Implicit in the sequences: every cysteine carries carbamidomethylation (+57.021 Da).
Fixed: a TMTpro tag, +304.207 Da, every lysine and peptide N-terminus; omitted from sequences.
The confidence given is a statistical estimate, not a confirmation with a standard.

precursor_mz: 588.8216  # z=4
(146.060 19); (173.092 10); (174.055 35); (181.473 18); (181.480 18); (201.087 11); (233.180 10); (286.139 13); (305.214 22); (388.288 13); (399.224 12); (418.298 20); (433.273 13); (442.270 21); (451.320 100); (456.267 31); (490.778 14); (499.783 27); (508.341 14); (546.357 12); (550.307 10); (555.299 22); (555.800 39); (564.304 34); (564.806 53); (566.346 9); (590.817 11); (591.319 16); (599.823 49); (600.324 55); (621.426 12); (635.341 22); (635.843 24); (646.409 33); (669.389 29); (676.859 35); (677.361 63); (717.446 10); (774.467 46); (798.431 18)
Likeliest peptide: LIDAGHSEAATIAEW[+31.9898]K
Probability correct: 0.90
Chemical formula: C92[13C]14H168N22[15N]4O33
Precursor mass error: -1.9 ppm
Intensity explained: 61%
Cleavages seen: 12 of 15
Stretches of unproven order: I2-D3, T11-A13
Peak labels:
ion	m/z
int AT	173.09
int EA	201.09
whole tag	305.21
b1	418.30
y1	451.32
b6++	456.27
b7-H2O++	490.78
b7++	499.78
b8-H2O++	555.30
b8++	564.30
b9-H2O++	590.82
b9++	599.82
b9++ 13C	600.32
b10++	635.34
b10++ 13C	635.84
b3	646.41
y2	669.39
b11-H2O++	676.86
b4	717.45
b5	774.47
y3	798.43

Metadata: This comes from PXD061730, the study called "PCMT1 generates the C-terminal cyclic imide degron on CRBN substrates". The study's record names Homo sapiens and Mus musculus. Experimental condition: run type: fraction series; material: hippocampus; tmt channels: wild type and Crbn knockout mice (4 each); fraction: 10. The proteins were cleaved with trypsin. Run on Orbitrap Eclipse, fragmented with HCD.